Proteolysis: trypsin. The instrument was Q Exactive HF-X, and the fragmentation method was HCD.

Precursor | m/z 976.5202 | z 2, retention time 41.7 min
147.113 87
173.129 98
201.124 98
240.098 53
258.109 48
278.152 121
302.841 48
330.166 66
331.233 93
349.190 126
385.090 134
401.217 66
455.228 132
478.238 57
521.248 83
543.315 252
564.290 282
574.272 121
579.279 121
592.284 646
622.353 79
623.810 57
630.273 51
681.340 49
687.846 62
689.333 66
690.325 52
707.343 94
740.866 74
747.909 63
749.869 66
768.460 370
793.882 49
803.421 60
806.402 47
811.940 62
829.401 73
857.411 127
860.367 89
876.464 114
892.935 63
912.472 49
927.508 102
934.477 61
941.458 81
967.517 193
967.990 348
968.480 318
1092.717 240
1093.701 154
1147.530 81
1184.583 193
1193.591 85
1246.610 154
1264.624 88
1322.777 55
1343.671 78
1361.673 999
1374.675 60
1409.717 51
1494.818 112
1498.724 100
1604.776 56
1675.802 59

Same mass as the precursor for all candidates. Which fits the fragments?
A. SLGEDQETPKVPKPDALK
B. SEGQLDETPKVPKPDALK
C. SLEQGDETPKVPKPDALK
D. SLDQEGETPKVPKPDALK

C

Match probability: 99%
Assigned peaks:
- y1, 147.113
- y3, 331.233
- y5, 543.315
- y7, 768.460
- y12, 1322.777
- y14, 1494.818
- y14(2+), 747.909
- y15(2+), 811.940
- y16(2+), 876.464
- b2, 201.124
- b3, 330.166
- b6, 630.273
- b8, 860.367
- b11, 1184.583
- b13, 1409.717
- y15-NH3(2+), 803.421
- b12-NH3, 1264.624
- b15-NH3, 1604.776
- b16-NH3, 1675.802
- a2, 173.129
- precursor-H2O(2+), 967.517
- int. PKPDAL, 622.353